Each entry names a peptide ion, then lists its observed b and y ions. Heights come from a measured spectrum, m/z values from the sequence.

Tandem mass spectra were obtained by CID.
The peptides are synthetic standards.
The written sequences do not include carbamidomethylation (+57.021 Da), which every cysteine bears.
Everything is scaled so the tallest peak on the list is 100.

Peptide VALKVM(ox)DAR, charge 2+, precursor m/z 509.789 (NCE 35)
(171.11 2) (b2)
(175.12 6) (y1)
(246.16 100) (y2)
(284.20 4) (b3)
(304.15 1) (y5++)
(361.18 3) (y3)
(368.19 9) (y6++)
(412.29 5) (b4)
(422.73 1) (b8++)
(424.74 35) (y7++)
(460.26 14) (y8++)
(607.29 28) (y5)
(658.40 2) (b6)
(735.38 12) (y6)
(773.42 93) (b7)
(844.46 2) (b8)
(848.47 6) (y7)

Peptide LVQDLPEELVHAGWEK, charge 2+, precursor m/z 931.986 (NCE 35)
(341.22 1) (b3)
(456.25 8) (b4)
(462.23 1) (y3)
(470.26 2) (y8++)
(519.26 5) (y4)
(569.33 8) (b5)
(590.29 8) (y5)
(647.82 4) (y11++)
(704.37 9) (y12++)
(727.35 16) (y6)
(761.88 2) (y13++)
(826.42 20) (y7)
(858.93 2) (b15++)
(875.44 4) (y15++)
(939.50 3) (y8)
(1037.55 3) (b9)
(1068.55 5) (y9)
(1136.62 3) (b10)
(1197.59 3) (y10)
(1273.68 7) (b11)
(1294.64 100) (y11)
(1344.72 5) (b12)
(1401.74 1) (b13)
(1407.73 9) (y12)
(1522.75 6) (y13)
(1587.82 2) (b14)
(1716.86 2) (b15)

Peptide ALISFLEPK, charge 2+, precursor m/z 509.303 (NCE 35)
(185.13 24) (b2)
(244.17 21) (y2)
(298.21 19) (b3)
(373.21 35) (y3)
(385.24 11) (b4)
(417.24 60) (y7++)
(473.78 4) (y8++)
(486.29 24) (y4)
(532.31 10) (b5)
(633.36 25) (y5)
(645.40 38) (b6)
(720.39 90) (y6)
(774.44 28) (b7)
(833.48 100) (y7)

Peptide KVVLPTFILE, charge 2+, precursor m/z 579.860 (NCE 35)
(228.17 2) (b2)
(261.14 38) (y2)
(327.24 13) (b3)
(374.23 6) (y3)
(393.25 2) (b7++)
(440.32 93) (b4)
(449.79 37) (b8++)
(506.33 60) (b9++)
(521.30 5) (y4)
(537.38 3) (b5)
(622.34 2) (y5)
(638.42 5) (b6)
(719.40 90) (y6)
(785.49 22) (b7)
(832.48 22) (y7)
(898.58 100) (b8)
(931.55 4) (y8)
(1011.66 51) (b9)
(1030.62 15) (y9)

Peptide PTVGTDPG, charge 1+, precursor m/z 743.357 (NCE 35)
(355.20 3) (b4)
(446.19 1) (y5)
(456.25 3) (b5)
(545.26 8) (y6)
(571.27 100) (b6)

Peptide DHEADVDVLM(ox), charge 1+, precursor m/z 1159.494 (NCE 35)
(382.14 3) (b3)
(453.17 3) (b4)
(568.20 10) (b5)
(667.27 27) (b6)
(778.37 2) (y7)
(782.30 36) (b7)
(881.36 83) (b8)
(907.41 3) (y8)
(994.45 100) (b9)
(1044.47 8) (y9)

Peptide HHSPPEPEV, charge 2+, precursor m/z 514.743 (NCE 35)
(247.13 2) (y2)
(275.13 13) (b2)
(343.16 1) (b6++)
(344.18 91) (y3)
(362.16 11) (b3)
(391.68 11) (b7++)
(456.20 80) (b8++)
(459.21 2) (b4)
(473.22 2) (y4)
(556.26 1) (b5)
(570.28 2) (y5)
(667.33 26) (y6)
(685.31 100) (b6)
(754.36 6) (y7)
(911.40 3) (b8)

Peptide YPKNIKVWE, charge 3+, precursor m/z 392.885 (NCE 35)
(148.06 14) (y1)
(261.12 5) (b2)
(281.16 2) (y4++)
(308.68 3) (b5++)
(334.14 11) (y2)
(337.70 8) (y5++)
(372.72 26) (b6++)
(422.26 12) (b7++)
(433.21 6) (y3)
(458.77 4) (y7++)
(503.26 3) (b4)
(507.29 52) (y8++)
(515.30 100) (b8++)
(561.30 6) (y4)
(616.35 5) (b5)
(744.44 2) (b6)

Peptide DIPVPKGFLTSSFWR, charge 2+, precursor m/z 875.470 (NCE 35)
(326.17 3) (b3)
(425.24 2) (b4)
(595.30 2) (y4)
(614.83 3) (y10++)
(663.35 100) (y11++)
(682.33 3) (y5)
(712.89 3) (y12++)
(761.41 98) (y13++)
(783.38 5) (y6)
(817.96 72) (y14++)
(854.48 1) (b8)
(896.46 6) (y7)
(1043.53 4) (y8)
(1100.55 19) (y9)
(1228.65 2) (y10)
(1325.70 43) (y11)
(1424.77 2) (y12)
(1521.82 3) (y13)

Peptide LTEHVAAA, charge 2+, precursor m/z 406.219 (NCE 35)
(161.09 20) (y2)
(215.14 15) (b2)
(299.15 5) (y6++)
(326.18 50) (b6++)
(361.70 100) (b7++)
(580.31 10) (b5)
(597.30 25) (y6)
(651.35 40) (b6)
(698.35 10) (y7)
(722.38 50) (b7)

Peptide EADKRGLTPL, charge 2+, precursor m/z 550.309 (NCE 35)
(229.15 90) (y2)
(316.11 5) (b3)
(330.20 15) (y3)
(392.76 100) (y7++)
(450.27 40) (y8++)
(484.76 50) (b9++)
(485.79 30) (y9++)
(656.41 10) (y6)
(657.33 5) (b6)
(770.42 20) (b7)
(784.50 30) (y7)
(871.46 25) (b8)
(968.52 5) (b9)

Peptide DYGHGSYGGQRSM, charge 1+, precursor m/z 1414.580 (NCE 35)
(942.41 2) (y9)
(1022.40 2) (b10)
(1079.47 2) (y10)
(1136.49 6) (y11)
(1178.50 4) (b11)
(1265.53 3) (b12)
(1299.55 100) (y12)

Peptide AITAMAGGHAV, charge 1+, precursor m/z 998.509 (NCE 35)
(326.18 2) (y3)
(383.20 2) (y4)
(440.23 7) (y5)
(511.26 6) (y6)
(559.29 1) (b6)
(616.31 1) (b7)
(642.30 6) (y7)
(673.33 6) (b8)
(713.34 5) (y8)
(810.39 58) (b9)
(814.39 8) (y9)
(881.43 100) (b10)